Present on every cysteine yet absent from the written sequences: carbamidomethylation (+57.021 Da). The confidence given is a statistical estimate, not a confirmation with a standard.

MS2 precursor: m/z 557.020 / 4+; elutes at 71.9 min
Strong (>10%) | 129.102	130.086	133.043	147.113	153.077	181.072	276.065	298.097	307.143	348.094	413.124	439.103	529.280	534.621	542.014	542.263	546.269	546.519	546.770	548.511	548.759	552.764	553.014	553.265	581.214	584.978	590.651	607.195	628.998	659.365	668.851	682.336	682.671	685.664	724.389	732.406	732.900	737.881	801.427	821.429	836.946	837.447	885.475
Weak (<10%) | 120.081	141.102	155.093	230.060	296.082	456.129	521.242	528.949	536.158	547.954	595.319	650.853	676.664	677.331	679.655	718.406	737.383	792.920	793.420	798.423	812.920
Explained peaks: 147.113 = y1; 307.143 = y2; 659.365 = y10 2+; 732.900 = y11 2+; 801.427 = y12 2+; 534.621 = y12 3+; 836.946 = y13 2+; 885.475 = y14 2+; 590.651 = y14 3+; 628.998 = y15 3+; 682.336 = y16 3+; 181.072 = b1; 456.129 = b3; 129.102 = y1-H2O; 130.086 = y1-NH3; 650.853 = y10-NH3 2+; 724.389 = y11-NH3 2+; 792.920 = y12-NH3 2+; 153.077 = a1; 552.764 = prec-NH3 4+; 120.081 = imm F; 133.043 = imm C(cam); 553.014 = prec-NH3 4+ isotope; 553.265 = prec-NH3 4+ 2nd isotope; 682.671 = y16 3+ isotope; 793.420 = y12-NH3 2+ isotope; 837.447 = y13 2+ isotope
Plausible peptides: {"[Carbamyl]-HCDPAHFGQRWRTLLCK": "moderate"}
Measured neutral mass: 2224.051 Da

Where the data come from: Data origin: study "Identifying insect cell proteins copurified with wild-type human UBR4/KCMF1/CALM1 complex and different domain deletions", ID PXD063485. The sample was prepared from Trichoplusia ni. Conditions of this sample: strain: High Five cells; material: purified recombinant human UBR4/KCMF1/CALM1 complex with copurified insect proteins; extract: HisTrap affinity and size-exclusion purification. Cleaved with trypsin. Mass spectrometer: Orbitrap Exploris 480. Fragmentation method: HCD.